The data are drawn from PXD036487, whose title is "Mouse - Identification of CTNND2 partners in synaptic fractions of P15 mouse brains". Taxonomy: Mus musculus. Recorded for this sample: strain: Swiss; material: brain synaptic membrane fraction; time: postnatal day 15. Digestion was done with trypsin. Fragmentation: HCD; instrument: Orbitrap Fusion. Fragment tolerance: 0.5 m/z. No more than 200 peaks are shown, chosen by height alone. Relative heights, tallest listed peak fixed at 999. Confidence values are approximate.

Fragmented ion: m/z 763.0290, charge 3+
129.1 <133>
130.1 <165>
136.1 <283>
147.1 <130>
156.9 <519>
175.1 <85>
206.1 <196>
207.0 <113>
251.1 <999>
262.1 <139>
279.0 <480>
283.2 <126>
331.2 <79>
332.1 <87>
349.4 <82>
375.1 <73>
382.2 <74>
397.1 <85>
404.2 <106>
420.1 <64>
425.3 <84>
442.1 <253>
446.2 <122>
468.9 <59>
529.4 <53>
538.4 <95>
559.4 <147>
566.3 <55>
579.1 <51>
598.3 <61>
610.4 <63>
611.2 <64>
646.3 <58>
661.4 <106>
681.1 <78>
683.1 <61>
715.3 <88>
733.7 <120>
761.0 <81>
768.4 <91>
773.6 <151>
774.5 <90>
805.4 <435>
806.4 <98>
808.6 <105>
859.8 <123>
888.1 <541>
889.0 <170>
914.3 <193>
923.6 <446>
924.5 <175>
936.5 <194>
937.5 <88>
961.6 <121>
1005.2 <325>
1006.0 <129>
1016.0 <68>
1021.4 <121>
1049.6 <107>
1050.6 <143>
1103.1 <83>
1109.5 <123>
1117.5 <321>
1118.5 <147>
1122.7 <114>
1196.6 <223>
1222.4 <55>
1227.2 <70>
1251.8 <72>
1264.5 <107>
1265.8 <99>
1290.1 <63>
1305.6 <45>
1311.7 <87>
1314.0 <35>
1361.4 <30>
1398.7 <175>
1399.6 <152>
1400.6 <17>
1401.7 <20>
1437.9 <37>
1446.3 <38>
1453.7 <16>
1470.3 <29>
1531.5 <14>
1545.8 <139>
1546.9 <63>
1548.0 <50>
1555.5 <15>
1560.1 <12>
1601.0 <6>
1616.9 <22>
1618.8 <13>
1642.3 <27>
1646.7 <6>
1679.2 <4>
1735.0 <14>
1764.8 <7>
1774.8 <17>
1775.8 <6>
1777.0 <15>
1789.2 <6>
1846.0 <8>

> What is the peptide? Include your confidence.
MFYAGTAFSDFLMGSSKDLAK
Estimated confidence: 0.99

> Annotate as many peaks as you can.
147.1 y1 +K, 331.2 y3 +LA, 446.2 y4 +D, 661.4 y6 +SK, 805.4 y8 +GS, 936.5 y9 +M, 468.9 y9^2, 1049.6 y10 +L, 1196.6 y11 +F, 1311.7 y12 +D, 1398.7 y13 +S, 1545.8 y14 +F, 773.6 y14^2, 1616.9 y15 +A, 859.8 y16^2 +T, 1774.8 y17 +G, 888.1 y17^2, 923.6 y18^2 +A, 1005.2 y19^2 +Y, 279.0 b2 +MF, 442.1 b3 +Y, 129.1 y1-18, 130.1 y1-17, 251.1 a2, 136.1 imm. Y, 806.4 y8+i, 937.5 y9+i, 1399.6 y13+i, 1546.9 y14+i, 1775.8 y17+i

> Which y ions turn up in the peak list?
y1, y3, y4, y6, y8, y9, y10, y11, y12, y13, y14, y15, y16, y17, y18 and y19.

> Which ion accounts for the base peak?
It is a2 at m/z 251.1: the first 2 residues (MF), charge 1+, minus CO.